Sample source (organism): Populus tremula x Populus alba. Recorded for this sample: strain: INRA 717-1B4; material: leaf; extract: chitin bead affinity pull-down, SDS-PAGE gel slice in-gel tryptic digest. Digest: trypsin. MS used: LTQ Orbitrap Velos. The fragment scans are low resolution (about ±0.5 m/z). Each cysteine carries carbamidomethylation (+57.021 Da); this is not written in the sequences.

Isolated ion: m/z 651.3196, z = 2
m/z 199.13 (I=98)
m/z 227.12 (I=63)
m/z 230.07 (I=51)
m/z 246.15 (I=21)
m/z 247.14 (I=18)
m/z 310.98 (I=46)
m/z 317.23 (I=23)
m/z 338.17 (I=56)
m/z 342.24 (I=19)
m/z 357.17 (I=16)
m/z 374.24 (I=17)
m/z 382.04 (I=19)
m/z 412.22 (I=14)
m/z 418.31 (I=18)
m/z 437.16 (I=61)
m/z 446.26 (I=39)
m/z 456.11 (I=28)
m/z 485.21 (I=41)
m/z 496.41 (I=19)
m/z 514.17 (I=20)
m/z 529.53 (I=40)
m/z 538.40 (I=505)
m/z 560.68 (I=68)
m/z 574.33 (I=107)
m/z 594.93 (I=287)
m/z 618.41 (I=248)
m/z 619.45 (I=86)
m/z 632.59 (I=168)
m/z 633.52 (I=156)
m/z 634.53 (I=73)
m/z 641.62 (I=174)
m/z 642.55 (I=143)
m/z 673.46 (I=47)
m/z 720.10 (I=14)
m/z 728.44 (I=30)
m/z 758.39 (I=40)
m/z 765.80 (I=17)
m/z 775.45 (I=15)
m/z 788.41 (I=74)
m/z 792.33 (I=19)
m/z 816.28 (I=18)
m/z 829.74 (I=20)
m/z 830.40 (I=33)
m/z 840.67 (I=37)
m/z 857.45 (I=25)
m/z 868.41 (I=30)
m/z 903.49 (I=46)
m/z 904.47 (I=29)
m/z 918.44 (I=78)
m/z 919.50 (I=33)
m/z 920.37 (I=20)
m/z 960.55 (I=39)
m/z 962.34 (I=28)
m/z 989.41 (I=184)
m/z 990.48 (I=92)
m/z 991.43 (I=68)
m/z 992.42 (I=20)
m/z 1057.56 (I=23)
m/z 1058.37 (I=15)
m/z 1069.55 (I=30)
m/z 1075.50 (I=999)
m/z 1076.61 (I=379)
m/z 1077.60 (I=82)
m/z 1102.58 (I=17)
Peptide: IIN[Deamidated]GDDVQEAAR (99%)
Elemental formula: C53H88N16O22
Share of listed intensity explained: 53%
Backbone bonds with an ion: 10 of 11
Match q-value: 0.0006
Source protein: Glucose-1-phosphate adenylyltransferase (D5086_0000000350, A0A4V6XXA4)
Residues the ladder does not order: A11-R12
Interpreted peaks:
y2: 246.15
y3: 317.23
y4: 446.26
y5: 574.33
y6: 673.46
y7: 788.41
y8: 903.49
y9: 960.55
y10: 1075.50
y10++: 538.40
y11++: 594.93
b2: 227.12
b3: 342.24
b5: 514.17
b7: 728.44
y10-H2O: 1057.56
a2: 199.13
y8 iso1: 904.47
y10 iso1: 1076.61